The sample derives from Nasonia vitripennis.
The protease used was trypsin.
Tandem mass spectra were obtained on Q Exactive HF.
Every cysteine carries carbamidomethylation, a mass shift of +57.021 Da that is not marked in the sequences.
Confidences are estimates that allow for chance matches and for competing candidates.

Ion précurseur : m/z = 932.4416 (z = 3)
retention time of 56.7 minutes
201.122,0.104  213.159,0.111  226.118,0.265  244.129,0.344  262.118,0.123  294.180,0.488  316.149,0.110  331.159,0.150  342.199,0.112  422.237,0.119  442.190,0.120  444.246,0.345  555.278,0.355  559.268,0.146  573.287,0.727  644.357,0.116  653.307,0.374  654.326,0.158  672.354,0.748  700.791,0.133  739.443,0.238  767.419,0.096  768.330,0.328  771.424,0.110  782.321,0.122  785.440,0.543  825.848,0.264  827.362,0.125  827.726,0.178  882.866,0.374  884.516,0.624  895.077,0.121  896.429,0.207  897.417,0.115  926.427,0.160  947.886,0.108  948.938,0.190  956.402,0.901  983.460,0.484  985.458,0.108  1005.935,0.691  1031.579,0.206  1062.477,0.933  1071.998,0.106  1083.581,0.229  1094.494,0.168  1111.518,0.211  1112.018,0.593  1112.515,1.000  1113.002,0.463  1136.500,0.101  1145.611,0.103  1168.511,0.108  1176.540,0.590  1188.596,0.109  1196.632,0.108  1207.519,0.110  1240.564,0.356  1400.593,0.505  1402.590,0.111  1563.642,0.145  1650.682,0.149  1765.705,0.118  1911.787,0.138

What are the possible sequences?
{"LSDKEVLVFNSYCEQSKDCAQFK": "high, 99%"}

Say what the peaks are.
201.122 b2
213.159 internal VL
244.129 internal DK
262.118 internal FN
294.180 y2
316.149 b3
331.159 internal SDK
342.199 internal EVL
422.237 y3
444.246 b4
555.278 b5-H2O
573.287 b5
644.357 a6
653.307 y5
672.354 b6
700.791 y11(2+)
767.419 b7-H2O
768.330 y6
782.321 y12(2+)
785.440 b7
825.848 y13(2+)
882.866 y14(2+)
884.516 b8
896.429 y7
926.427 prec-H2O(3+)
947.886 y15-NH3(2+)
956.402 y15(2+)
983.460 y8
1005.935 y16(2+)
1031.579 b9
1062.477 y17(2+)
1071.998 b18(2+)
1094.494 y9-NH3
1111.518 y9
1112.018 y18(2+)
1112.515 y18(2+) 13C
1145.611 b10
1176.540 y19(2+)
1240.564 y10
1400.593 y11
1563.642 y12
1650.682 y13
1911.787 y15

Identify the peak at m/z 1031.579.
The peak at m/z 1031.579 belongs to b9, i.e. the first 9 residues (LSDKEVLVF), charge 1+.

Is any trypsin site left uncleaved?
The chain stayed uncut after K4 and K17, which makes 2.

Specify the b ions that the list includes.
b2, b3, b4, b5, b6, b7, b8, b9, b10 and b18.

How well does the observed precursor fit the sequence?
m/z calculated: 932.4387. Resulting error: +3.1 ppm.